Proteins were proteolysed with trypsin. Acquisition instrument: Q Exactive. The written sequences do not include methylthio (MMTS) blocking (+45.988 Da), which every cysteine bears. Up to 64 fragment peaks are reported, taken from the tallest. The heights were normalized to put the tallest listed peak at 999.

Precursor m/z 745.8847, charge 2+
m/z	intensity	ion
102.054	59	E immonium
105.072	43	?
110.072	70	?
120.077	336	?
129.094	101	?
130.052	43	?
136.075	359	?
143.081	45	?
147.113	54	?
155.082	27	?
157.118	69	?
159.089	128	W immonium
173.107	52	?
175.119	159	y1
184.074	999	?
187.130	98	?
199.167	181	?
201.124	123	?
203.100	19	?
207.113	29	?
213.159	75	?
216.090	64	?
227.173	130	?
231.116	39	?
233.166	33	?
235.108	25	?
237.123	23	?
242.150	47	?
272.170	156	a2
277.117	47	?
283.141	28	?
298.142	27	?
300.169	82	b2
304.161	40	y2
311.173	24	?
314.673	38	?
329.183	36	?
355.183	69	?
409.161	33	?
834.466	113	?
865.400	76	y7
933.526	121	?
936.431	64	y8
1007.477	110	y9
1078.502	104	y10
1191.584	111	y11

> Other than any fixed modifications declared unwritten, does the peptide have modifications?
No modification to report.

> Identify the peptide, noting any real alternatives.
WLLAAAGVEFEER - confident

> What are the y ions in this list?
y1, y2, y7, y8, y9, y10 and y11.

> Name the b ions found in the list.
b2.